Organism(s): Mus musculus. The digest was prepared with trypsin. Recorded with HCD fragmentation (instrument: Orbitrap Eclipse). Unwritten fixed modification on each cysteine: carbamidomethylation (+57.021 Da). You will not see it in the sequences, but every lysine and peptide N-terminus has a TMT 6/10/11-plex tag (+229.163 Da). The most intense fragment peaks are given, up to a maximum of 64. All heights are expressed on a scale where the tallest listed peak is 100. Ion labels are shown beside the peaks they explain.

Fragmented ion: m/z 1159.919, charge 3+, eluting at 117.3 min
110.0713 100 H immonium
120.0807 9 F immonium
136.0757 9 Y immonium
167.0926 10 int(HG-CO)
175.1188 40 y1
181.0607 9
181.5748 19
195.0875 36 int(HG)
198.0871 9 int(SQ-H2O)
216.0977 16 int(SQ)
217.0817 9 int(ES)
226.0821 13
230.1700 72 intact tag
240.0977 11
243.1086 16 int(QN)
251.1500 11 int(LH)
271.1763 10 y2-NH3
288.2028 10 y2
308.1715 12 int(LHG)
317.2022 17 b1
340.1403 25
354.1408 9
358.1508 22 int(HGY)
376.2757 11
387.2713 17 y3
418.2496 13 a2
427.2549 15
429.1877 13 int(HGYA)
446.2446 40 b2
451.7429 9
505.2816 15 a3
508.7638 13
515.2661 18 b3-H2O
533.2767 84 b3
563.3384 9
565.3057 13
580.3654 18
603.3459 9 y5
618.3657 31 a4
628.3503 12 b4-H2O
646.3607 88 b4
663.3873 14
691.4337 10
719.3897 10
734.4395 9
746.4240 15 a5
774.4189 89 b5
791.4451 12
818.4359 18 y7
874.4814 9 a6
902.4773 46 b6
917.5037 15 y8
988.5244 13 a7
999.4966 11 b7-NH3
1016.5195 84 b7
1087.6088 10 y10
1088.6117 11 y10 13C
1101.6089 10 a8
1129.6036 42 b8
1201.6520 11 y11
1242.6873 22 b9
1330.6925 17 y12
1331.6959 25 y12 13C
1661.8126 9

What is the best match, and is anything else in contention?
SESLQQNLLHGYAFSQDENGIVSQSEVIR
Estimated confidence: near certain, 99%
Could also be: none